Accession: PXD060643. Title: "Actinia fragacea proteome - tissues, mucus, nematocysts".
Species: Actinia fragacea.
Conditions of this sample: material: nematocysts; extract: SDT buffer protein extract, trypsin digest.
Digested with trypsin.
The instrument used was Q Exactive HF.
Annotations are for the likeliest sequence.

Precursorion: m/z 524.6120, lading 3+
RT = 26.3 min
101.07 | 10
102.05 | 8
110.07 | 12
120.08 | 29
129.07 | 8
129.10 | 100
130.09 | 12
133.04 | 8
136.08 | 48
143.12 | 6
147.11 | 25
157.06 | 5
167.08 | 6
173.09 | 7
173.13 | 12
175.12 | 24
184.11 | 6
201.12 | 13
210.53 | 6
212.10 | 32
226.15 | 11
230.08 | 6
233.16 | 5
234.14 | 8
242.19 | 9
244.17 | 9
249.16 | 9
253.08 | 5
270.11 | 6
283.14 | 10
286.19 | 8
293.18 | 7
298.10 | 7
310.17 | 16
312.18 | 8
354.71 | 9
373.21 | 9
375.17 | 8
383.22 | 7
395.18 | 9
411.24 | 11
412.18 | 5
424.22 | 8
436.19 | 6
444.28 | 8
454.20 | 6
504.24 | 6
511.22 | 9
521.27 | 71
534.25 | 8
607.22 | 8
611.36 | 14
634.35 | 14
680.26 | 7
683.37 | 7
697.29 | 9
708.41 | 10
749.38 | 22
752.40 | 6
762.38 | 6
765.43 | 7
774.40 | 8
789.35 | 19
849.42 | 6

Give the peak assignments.
147.11	y(1)
310.17	y(2)
424.22	y(3)
521.27	y(4)
634.35	y(5)
749.38	y(6)
242.19	b(2)
752.40	b(8)
129.10	y(1)-H2O
130.09	y(1)-NH3
504.24	y(4)-NH3
283.14	internal PNA
375.17	internal PNY
454.20	internal PNAGN
511.22	internal PNAGNG
136.08	Y immonium

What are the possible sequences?
LKPNAGNGADLPNYK, probability 99%